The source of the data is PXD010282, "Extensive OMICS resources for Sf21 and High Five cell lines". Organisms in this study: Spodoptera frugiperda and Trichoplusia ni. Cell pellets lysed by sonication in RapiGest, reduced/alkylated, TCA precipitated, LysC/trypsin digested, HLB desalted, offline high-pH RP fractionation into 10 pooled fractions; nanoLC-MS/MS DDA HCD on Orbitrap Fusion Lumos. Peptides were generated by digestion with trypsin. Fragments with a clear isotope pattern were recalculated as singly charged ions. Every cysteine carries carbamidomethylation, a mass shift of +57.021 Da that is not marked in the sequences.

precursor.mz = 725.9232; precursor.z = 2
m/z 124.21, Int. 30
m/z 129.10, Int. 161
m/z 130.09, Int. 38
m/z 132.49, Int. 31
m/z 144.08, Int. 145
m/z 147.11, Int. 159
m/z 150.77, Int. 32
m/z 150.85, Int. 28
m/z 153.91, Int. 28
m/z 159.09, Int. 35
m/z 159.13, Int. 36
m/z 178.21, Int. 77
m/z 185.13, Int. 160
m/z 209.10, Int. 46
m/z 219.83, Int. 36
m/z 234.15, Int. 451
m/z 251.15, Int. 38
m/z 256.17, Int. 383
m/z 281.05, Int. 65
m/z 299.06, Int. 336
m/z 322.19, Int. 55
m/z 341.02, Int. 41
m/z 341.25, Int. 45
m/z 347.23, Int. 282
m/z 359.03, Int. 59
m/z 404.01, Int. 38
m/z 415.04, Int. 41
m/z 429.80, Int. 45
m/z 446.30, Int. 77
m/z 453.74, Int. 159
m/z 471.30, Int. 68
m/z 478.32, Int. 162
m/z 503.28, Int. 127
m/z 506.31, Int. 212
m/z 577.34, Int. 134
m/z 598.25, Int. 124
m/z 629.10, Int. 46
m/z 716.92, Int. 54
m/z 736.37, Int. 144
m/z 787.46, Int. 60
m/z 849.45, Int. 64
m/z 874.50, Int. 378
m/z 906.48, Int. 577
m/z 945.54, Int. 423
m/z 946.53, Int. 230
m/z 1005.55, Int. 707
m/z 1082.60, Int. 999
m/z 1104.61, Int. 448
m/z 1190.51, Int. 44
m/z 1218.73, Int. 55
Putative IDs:
* LAALHASGANVVLSK - secure, 99%
Theoretical neutral mass: 1449.8304 Da; Mass error: +1.0 ppm; Cleavages seen: 11 of 14; Precursor neutral mass: 1449.832 Da; Residues the ladder does not order: L1-A2, G8-N10
Peak labels: 129.10: y1-H2O+, 130.09: y1-NH3+, 147.11: y1+, 185.13: b2+, 209.10: internal HA, 234.15: y2+, 251.15: internal LH, 256.17: b3+, 322.19: internal ALH, 347.23: y3+, 446.30: y4+, 453.74: b10++, 478.32: a5+, 503.28: b11++, 506.31: b5+, 577.34: b6+, 716.92: prec-H2O++, 787.46: y8+, 874.50: y9+, 906.48: b10+, 945.54: y10+, 1005.55: b11+, 1082.60: y11+, 1104.61: b12+